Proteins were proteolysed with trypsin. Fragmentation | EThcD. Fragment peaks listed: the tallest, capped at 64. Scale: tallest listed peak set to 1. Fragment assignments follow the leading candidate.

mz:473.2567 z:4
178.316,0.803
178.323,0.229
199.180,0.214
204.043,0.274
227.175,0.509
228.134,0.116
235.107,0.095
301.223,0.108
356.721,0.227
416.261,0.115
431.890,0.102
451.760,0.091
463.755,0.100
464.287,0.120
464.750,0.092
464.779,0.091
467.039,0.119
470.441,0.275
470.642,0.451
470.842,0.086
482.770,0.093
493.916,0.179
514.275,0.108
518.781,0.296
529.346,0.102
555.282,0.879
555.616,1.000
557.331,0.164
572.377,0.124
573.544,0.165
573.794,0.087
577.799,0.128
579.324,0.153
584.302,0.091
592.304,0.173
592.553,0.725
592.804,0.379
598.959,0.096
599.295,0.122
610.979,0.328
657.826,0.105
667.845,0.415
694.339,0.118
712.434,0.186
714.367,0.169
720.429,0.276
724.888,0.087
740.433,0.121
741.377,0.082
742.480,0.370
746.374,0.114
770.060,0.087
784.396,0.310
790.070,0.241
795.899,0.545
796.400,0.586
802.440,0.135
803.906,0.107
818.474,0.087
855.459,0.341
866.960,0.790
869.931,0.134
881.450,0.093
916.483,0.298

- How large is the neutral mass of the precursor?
  It comes to 1888.998 Da, via (m/z − 1.00728) × 4.

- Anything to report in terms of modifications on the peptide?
  No.

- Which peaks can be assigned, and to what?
  * 584.302 = y9++
* 803.906 = y12++
* 555.282 = y13+++
* 557.331 = z4
* 518.781 = z8++
* 657.826 = z10++
* 714.367 = z11++
* 795.899 = z12++
* 227.175 = b2
* 301.223 = c3
* 464.287 = c4
* 740.433 = c6
* 855.459 = c7
* 667.845 = c11++
* 866.960 = c14++
* 199.180 = a2
* 555.616 = y13+++ isotope
* 796.400 = z12++ isotope

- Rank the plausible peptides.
  LLGYIYDREGHLVWR
Match confidence: secure

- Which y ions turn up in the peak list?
  y9, y12 and y13.

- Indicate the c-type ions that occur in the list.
  c3, c4, c6, c7, c11 and c14.

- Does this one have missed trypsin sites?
  The peptide has 1, after R8.

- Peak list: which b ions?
  b2.